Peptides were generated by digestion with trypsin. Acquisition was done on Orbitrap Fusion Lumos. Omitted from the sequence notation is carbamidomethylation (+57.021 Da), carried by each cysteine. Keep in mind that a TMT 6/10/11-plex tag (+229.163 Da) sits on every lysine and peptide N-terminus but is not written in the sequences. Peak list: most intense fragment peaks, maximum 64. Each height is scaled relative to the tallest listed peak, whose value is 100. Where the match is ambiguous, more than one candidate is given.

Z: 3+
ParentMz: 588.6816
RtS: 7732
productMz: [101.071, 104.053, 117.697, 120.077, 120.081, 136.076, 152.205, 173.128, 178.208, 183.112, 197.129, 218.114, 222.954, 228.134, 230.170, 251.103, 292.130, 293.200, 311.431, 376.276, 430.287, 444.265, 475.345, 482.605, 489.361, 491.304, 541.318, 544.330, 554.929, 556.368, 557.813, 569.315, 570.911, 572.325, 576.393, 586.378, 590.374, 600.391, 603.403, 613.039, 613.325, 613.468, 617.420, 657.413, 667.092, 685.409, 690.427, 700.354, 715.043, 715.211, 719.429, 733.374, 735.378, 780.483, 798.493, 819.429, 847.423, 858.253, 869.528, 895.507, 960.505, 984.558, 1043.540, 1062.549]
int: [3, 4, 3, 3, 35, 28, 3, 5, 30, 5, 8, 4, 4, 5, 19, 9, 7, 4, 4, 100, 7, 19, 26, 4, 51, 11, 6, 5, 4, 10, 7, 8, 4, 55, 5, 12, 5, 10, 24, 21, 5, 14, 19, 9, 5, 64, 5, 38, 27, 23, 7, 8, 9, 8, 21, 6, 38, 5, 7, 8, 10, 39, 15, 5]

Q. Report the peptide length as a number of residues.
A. Peptide length = 11 residues.

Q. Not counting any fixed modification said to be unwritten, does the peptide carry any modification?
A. Nope.

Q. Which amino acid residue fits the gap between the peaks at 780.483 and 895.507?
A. The spacing comes out at 115.024. That corresponds to aspartate (D), residue mass 115.027.

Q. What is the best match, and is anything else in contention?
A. VDQLLADYQIK (0.99)

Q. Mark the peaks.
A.
- immonium Q, 101.071
- immonium Y, 136.076
- tag ion, 230.170
- int YQ, 292.130
- y1, 376.276
- b2, 444.265
- y2, 489.361
- a3, 544.330
- b3, 572.325
- y3-NH3, 600.391
- y3, 617.420
- a4, 657.413
- b4, 685.409
- y4, 780.483
- b5, 798.493
- b6, 869.528
- y5, 895.507
- b7, 984.558

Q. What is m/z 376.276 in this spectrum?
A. m/z 376.276 is identified as y1, representing the last residue (K), charge 1+.

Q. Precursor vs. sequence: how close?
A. The calculated m/z comes out at 588.6818, for an error of -0.3 ppm.